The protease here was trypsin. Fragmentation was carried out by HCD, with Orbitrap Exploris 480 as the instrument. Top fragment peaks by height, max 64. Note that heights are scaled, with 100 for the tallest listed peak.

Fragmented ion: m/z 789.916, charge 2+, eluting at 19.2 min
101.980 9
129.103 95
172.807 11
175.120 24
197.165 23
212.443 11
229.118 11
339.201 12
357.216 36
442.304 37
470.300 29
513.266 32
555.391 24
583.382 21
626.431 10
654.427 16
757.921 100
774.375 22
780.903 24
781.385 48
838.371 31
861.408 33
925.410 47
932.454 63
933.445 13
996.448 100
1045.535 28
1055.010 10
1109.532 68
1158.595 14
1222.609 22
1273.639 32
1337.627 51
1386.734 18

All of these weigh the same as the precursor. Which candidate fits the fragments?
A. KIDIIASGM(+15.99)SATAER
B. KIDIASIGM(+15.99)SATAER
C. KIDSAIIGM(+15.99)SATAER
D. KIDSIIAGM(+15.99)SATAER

A.

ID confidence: very high
What each peak is:
y1	175.120
y8	838.371
y9	925.410
y10	996.448
y11	1109.532
y12	1222.609
y13	1337.627
b3	357.216
b4	470.300
b5	583.382
b6	654.427
y8-CH4SO	774.375
y9-CH4SO	861.408
y10-CH4SO	932.454
y11-CH4SO	1045.535
y13-CH4SO	1273.639
y14-CH4SO	1386.734
b3-H2O	339.201
a4	442.304
a5	555.391
a6	626.431
prec-CH4SO^2+	757.921
prec-H2O^2+	780.903
int ID	229.118